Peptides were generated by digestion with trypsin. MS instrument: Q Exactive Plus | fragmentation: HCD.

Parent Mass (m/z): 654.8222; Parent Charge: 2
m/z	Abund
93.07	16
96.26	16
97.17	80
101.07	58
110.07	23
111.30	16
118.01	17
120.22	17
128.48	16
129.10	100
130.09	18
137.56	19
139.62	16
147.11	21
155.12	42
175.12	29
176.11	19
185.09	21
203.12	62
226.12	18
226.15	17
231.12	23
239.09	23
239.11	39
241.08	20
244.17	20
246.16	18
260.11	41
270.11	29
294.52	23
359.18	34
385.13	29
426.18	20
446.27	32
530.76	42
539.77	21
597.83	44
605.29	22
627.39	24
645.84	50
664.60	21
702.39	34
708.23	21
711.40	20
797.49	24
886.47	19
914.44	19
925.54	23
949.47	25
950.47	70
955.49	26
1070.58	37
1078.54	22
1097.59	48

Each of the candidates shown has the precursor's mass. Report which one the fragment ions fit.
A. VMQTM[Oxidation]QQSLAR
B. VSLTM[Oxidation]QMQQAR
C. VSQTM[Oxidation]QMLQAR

A, namely VMQTM[Oxidation]QQSLAR. Matches among the b and y ions: 10 for A, 3 for B and 3 for C.

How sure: very high
Fragment assignments: immonium Q (101.07), y1 (175.12), a2 (203.12), b2 (231.12), y2 (246.16), b3 (359.18), y4 (446.27), y9-H2O++ (530.76), y9++ (539.77), y10++ (605.29), y6 (702.39), y8-CH4SO (886.47), y8 (950.47), y9 (1078.54)